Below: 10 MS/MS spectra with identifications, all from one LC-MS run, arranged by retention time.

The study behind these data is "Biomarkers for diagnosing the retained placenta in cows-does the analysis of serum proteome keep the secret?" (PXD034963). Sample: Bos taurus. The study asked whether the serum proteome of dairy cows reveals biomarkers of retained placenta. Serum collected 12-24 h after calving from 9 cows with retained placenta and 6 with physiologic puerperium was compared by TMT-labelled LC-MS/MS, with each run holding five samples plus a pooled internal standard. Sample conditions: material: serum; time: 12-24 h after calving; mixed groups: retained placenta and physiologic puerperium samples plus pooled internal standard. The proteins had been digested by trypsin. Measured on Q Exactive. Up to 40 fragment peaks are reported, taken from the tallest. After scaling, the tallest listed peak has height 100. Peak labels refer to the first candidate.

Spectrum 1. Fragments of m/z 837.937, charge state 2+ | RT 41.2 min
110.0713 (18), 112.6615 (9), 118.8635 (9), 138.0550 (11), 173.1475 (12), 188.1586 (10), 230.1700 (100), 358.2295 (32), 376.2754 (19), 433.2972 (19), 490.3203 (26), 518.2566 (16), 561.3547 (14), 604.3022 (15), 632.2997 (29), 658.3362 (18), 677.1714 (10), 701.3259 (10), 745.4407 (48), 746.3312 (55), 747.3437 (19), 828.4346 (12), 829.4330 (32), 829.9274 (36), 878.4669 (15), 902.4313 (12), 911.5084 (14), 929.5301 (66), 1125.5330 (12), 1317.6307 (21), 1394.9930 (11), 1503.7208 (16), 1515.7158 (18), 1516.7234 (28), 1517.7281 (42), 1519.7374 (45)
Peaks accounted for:
- 230.1700: intact tag
- 358.2295: b(1)
- 376.2754: y(1)
- 433.2972: y(2)
- 490.3203: y(3)
- 518.2566: b(2)
- 561.3547: y(4)
- 604.3022: a(3)
- 632.2997: b(3)
- 745.4407: y(6)
- 746.3312: b(4)
- 829.4330: p-NH3++
- 829.9274: p-NH3++ iso1
- 911.5084: y(8)-H2O
- 929.5301: y(8)
- 1317.6307: y(11)
Interpretation: [TMT6plex]-QC[Carbamidomethyl]NNPSPSAGGK[TMT6plex]
Match confidence: 99%
Protein match: Complement component C7 (C7, Q29RQ1)

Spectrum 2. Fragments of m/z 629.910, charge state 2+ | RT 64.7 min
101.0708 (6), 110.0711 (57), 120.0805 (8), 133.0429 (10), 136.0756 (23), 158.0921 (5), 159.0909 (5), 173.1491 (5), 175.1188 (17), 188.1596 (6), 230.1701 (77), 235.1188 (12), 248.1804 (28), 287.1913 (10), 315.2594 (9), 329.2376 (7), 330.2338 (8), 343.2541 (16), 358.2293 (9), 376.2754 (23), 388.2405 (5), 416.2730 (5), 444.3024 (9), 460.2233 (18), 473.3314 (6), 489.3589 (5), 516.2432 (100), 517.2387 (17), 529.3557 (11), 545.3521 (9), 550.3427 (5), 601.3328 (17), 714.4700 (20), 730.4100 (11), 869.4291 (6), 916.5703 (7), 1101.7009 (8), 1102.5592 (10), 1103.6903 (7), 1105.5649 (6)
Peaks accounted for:
- 101.0708: imm Q
- 230.1701: intact tag
- 315.2594: a(1)
- 343.2541: b(1)
- 376.2754: y(1)
- 444.3024: b(2)
- 489.3589: y(2)
- 545.3521: b(3)
- 714.4700: y(4)
- 916.5703: y(6)
Interpretation: [TMT6plex]-LTTPQIK[TMT6plex]
Match confidence: 99%
Protein match: Apolipoprotein B (APOB, E1BNR0)

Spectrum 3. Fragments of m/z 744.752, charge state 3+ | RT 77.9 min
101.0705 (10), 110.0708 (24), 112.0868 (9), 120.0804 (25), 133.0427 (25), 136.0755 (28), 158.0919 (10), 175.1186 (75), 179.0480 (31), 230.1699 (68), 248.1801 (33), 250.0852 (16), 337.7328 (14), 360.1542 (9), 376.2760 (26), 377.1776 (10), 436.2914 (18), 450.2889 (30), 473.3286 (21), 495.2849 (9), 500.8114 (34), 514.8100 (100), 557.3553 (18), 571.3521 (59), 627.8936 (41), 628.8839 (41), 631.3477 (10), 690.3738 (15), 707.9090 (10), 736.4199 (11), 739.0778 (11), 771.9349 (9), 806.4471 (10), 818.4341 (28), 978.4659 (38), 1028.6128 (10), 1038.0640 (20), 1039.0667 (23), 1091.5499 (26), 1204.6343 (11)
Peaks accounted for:
- 101.0705: imm Q
- 112.0868: imm R-NH3
- 133.0427: imm C(cam)
- 158.0919: y(1)-NH3
- 175.1186: y(1)
- 230.1699: intact tag
- 337.7328: b(2)++
- 360.1542: y(3)-NH3
- 377.1776: y(3)
- 450.2889: b(4)++
- 514.8100: b(5)++
- 571.3521: b(6)++
- 627.8936: b(7)++
- 690.3738: y(6)
- 707.9090: b(8)++
- 736.4199: b(9)++
- 739.0778: p-NH3+++
- 771.9349: b(10)++
- 806.4471: b(11)-H2O++
- 818.4341: y(8)
- 978.4659: y(9)
- 1028.6128: b(5)
- 1091.5499: y(10)
- 1204.6343: y(11)
Interpretation: [TMT6plex]-K[TMT6plex]SPQELLC[Carbamidomethyl]GASLISDR
Match confidence: 99%
Protein match: Prothrombin (F2, P00735)

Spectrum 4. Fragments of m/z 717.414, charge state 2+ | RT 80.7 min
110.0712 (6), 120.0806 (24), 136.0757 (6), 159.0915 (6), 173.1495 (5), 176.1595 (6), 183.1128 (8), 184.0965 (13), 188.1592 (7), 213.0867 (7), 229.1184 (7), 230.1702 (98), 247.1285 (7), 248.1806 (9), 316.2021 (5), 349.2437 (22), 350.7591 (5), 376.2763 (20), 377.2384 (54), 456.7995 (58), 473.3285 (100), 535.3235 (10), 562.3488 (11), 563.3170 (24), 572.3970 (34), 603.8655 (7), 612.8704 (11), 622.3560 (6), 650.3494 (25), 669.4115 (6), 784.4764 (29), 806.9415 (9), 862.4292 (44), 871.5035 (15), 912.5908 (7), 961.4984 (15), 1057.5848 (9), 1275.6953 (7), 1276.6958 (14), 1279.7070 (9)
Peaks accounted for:
- 120.0806: imm F
- 159.0915: imm W
- 213.0867: int PD
- 230.1702: intact tag
- 349.2437: a(1)
- 376.2763: y(1)
- 377.2384: b(1)
- 473.3285: y(2)
- 535.3235: a(2)
- 563.3170: b(2)
- 572.3970: y(3)
- 622.3560: a(3)
- 650.3494: b(3)
- 669.4115: y(4)-H2O
- 784.4764: y(5)
- 862.4292: b(5)
- 871.5035: y(6)
- 961.4984: b(6)
- 1057.5848: y(7)
Interpretation: [TMT6plex]-FWSPDVPK[TMT6plex]
Match confidence: 99%
Protein match: Sushi domain-containing protein (G3N0S9)

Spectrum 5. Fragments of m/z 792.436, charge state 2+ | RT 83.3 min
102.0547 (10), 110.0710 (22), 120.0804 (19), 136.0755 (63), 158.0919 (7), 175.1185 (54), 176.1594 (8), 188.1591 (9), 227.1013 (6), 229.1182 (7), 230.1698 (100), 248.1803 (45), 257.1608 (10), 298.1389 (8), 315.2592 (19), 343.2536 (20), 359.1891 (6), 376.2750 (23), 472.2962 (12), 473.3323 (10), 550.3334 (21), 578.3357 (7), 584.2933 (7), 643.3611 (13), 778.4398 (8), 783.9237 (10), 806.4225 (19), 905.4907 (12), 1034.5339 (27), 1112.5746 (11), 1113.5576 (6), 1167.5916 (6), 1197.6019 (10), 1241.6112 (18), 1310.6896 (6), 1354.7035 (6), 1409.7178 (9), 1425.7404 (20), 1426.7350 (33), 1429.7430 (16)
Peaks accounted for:
- 102.0547: imm E
- 136.0755: imm Y
- 158.0919: y(1)-NH3
- 175.1185: y(1)
- 229.1182: int VE
- 230.1698: intact tag
- 257.1608: y(2)-NH3
- 315.2592: a(1)
- 343.2536: b(1)
- 472.2962: b(2)
- 550.3334: y(4)
- 643.3611: b(4)
- 778.4398: y(6)
- 783.9237: p-NH3++
- 806.4225: b(5)
- 905.4907: b(6)
- 1034.5339: b(7)
- 1112.5746: y(9)
- 1197.6019: b(8)
- 1241.6112: y(10)
- 1310.6896: b(9)
Interpretation: [TMT6plex]-IENGYVEYLVR
Match confidence: 99%
Protein match: Haptoglobin (HP, Q2TBU0)

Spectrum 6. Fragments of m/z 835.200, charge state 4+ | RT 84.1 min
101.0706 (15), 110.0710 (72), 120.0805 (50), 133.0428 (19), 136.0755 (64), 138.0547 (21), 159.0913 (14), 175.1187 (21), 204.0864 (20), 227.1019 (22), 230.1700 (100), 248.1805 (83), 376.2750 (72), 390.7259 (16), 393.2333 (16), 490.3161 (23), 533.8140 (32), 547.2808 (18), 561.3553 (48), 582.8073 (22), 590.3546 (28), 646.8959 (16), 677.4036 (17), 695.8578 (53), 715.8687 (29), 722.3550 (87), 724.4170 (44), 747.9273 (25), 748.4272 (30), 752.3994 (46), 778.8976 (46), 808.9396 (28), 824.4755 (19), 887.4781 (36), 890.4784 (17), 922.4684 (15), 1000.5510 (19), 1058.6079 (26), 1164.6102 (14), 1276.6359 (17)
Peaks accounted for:
- 101.0706: imm Q
- 110.0710: imm H
- 120.0805: imm F
- 230.1700: intact tag
- 376.2750: y(1)
- 533.8140: b(7)++
- 590.3546: b(8)++
- 646.8959: b(9)++
- 677.4036: y(4)
- 747.9273: b(11)++
- 748.4272: b(11)++ iso1
- 752.3994: y(12)++
- 824.4755: y(5)
- 922.4684: y(15)++
- 1000.5510: y(7)-H2O
Interpretation: [TMT6plex]-RPQELVNLLSDPDQGVEVTGHFETAK[TMT6plex]
Match confidence: 90%
Protein match: Inter-alpha-trypsin inhibitor heavy chain H4 (ITIH4, Q3T052)
Likely also present: [TMT6plex]-RHPYFYAPELLYYANK[TMT6plex] [z=3] - y(2) 490.3161, y(3) 561.3553, y(4) 724.4170, y(5) 887.4781, b(7) 1164.6102

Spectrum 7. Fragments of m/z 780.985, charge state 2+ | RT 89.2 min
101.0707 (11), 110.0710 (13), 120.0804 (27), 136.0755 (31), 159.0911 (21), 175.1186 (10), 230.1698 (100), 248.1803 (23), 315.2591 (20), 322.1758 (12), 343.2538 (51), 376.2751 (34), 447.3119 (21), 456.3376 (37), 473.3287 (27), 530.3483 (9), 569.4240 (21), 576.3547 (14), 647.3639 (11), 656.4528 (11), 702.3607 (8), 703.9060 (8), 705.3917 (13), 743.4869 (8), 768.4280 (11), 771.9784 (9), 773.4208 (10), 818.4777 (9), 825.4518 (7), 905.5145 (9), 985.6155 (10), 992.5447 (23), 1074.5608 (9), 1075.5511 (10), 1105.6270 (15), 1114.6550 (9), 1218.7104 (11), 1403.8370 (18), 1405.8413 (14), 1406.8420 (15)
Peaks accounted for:
- 230.1698: intact tag
- 315.2591: a(1)
- 343.2538: b(1)
- 376.2751: y(1)
- 447.3119: y(2)
- 456.3376: b(2)
- 569.4240: b(3)
- 576.3547: y(3)
- 656.4528: b(4)
- 705.3917: y(4)
- 743.4869: b(5)
- 771.9784: p-H2O++
- 818.4777: y(5)
- 905.5145: y(6)
- 985.6155: b(7)
- 992.5447: y(7)
- 1105.6270: y(8)
- 1114.6550: b(8)
- 1218.7104: y(9)
Interpretation: [TMT6plex]-LLLSSLEEAK[TMT6plex]
Match confidence: 99%
Protein match: Clusterin (CLU, P17697)

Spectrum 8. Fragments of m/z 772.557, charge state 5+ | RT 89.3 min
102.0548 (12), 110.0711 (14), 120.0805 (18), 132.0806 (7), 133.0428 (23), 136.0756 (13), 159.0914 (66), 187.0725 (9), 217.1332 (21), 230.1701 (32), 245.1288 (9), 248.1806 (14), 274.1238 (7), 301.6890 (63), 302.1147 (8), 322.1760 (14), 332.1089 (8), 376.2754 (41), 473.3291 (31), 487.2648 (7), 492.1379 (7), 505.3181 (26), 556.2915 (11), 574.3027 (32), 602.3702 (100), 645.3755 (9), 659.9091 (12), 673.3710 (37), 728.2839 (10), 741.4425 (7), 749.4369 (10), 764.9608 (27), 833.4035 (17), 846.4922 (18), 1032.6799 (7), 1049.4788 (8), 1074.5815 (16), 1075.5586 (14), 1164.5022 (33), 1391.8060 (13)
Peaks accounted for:
- 102.0548: imm E
- 110.0711: imm H
- 120.0805: imm F
- 133.0428: imm C(cam)
- 159.0914: imm W
- 187.0725: int GE
- 217.1332: int PF-CO
- 230.1701: intact tag
- 245.1288: int PF
- 301.6890: y(3)++
- 302.1147: int DW
- 332.1089: int SED
- 376.2754: y(1)
- 492.1379: int C[Carbamidomethyl]SED
- 505.3181: y(2)
- 556.2915: b(4)-H2O
- 574.3027: b(4)
- 602.3702: y(3)
- 645.3755: a(5)
- 673.3710: b(5)
- 749.4369: y(4)
- 833.4035: b(6)
- 846.4922: y(5)
- 1049.4788: b(8)
- 1164.5022: b(9)
Interpretation: [TMT6plex]-GEASVC[Carbamidomethyl]SEDWESGEEFTC[Carbamidomethyl]TVAHSDLPFPEK[TMT6plex]
Match confidence: 90%

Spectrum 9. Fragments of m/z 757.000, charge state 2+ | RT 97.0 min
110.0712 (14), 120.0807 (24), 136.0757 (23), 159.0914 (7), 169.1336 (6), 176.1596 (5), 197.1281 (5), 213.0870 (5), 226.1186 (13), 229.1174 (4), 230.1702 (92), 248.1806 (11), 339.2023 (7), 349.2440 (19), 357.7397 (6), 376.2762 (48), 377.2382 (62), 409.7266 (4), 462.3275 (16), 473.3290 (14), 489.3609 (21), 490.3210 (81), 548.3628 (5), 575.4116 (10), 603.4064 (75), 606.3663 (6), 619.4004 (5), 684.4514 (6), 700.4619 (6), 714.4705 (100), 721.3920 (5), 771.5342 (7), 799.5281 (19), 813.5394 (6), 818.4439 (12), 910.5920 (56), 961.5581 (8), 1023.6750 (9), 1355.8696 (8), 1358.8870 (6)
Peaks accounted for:
- 120.0807: imm F
- 169.1336: int PV-CO
- 197.1281: int PV
- 226.1186: int PQ
- 230.1702: intact tag
- 339.2023: int PQL
- 349.2440: a(1)
- 357.7397: y(4)++
- 376.2762: y(1)
- 377.2382: b(1)
- 462.3275: a(2)
- 489.3609: y(2)
- 490.3210: b(2)
- 575.4116: a(3)
- 603.4064: b(3)
- 700.4619: b(4)
- 714.4705: y(4)
- 771.5342: a(5)
- 799.5281: b(5)
- 813.5394: y(5)
- 910.5920: y(6)
- 1023.6750: y(7)
Interpretation: [TMT6plex]-FLLPVPQLK[TMT6plex]
Match confidence: 99%
Protein match: Leucine rich alpha-2-glycoprotein 1 (LRG1, A0AAA9TBW3)

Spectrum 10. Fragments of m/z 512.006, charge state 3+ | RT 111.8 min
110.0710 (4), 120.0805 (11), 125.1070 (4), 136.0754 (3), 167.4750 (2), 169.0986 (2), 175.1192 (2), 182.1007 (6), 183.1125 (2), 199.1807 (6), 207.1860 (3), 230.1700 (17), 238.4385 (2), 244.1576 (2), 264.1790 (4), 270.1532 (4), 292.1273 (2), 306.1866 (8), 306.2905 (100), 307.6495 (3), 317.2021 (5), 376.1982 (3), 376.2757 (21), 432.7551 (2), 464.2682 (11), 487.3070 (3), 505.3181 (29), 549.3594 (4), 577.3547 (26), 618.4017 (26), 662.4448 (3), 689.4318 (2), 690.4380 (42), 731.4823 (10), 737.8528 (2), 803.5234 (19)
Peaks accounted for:
- 120.0805: imm F
- 230.1700: intact tag
- 244.1576: y(2)-H2O++
- 317.2021: b(1)
- 376.2757: y(1)
- 464.2682: b(2)
- 487.3070: y(2)-H2O
- 505.3181: y(2)
- 549.3594: a(3)
- 577.3547: b(3)
- 618.4017: y(3)
- 662.4448: a(4)
- 690.4380: b(4)
- 731.4823: y(4)
- 803.5234: b(5)
Interpretation: [TMT6plex]-SFLLLILEK[TMT6plex]
Match confidence: 99%
Protein match: Thyroxine-binding globulin (SERPINA7, Q9TT36)